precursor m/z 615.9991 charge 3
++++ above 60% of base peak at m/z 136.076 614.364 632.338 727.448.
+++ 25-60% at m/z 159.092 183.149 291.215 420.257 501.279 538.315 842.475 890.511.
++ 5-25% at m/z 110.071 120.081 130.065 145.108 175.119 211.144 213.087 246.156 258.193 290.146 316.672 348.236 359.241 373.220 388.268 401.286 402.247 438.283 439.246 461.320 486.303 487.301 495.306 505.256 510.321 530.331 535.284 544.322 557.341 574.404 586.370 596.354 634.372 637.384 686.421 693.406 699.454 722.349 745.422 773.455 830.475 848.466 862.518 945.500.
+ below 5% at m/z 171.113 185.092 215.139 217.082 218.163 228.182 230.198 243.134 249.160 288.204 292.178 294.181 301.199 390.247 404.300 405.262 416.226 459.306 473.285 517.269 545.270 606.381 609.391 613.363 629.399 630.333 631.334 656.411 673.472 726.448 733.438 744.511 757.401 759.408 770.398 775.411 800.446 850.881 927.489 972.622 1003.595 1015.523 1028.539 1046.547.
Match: (itraq4)-FFVVYTDGSGVELLR [very strong, 99%]
Formula: C84[13C]3H132N19[15N]O24; Theoretical neutral mass: 1844.9794 Da; Precursor mass error: -2.1 ppm; Explained intensity: 22%; Cleavages seen: 14 of 14; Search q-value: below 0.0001; Neutral mass: 1844.975 Da; Order not fixed by the main ion series: none
Peaks accounted for: 136.076 imm Y, 538.315 b3, 637.384 b4, 175.119 y1, 145.108 whole tag, 120.081 imm F, 830.475 y8, 439.246 b2, 686.421 y6, 530.331 y4, 945.500 y9, 510.321 a3, 401.286 y3, 773.455 y7, 1046.547 y10, 292.178 b1, 629.399 y5, 927.489 y9-H2O, 800.446 b5, 1028.539 y10-H2O, 609.391 a4, 288.204 y2

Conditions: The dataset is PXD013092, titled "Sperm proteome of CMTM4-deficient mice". Sampled organism(s): Mus musculus. Recorded for this sample: material: sperm; itraq mix: Cmtm4 knockout and wild type. The protease here was trypsin. MS instrument: Q Exactive.